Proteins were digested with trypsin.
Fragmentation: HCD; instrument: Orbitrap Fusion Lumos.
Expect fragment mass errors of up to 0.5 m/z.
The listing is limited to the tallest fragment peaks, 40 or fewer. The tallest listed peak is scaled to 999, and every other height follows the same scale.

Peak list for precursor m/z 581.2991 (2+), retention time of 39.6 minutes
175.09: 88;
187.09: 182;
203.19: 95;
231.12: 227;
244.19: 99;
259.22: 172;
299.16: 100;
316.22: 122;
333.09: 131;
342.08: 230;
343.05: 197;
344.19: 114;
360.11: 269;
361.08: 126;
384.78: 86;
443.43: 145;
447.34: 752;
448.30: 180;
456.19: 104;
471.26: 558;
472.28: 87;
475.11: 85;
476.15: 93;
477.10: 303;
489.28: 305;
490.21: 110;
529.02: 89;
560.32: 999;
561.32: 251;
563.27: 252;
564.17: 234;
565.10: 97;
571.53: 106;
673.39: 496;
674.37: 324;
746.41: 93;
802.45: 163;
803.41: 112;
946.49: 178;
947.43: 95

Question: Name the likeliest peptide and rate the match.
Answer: [Gln->pyro-Glu]-QFTELINSAR (0.99)

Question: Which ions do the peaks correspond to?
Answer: 175.09: y1, 231.12: a2, 259.22: b2, 316.22: y3-NH3, 333.09: y3, 342.08: b3-H2O, 360.11: b3, 447.34: y4, 448.30: y4 isotope, 471.26: b4-H2O, 489.28: b4, 490.21: b4 isotope, 560.32: y5, 561.32: y5 isotope, 673.39: y6, 802.45: y7

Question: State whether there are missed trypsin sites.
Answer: None were missed.

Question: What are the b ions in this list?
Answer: b2, b3 and b4.

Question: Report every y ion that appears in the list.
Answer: y1, y3, y4, y5, y6 and y7.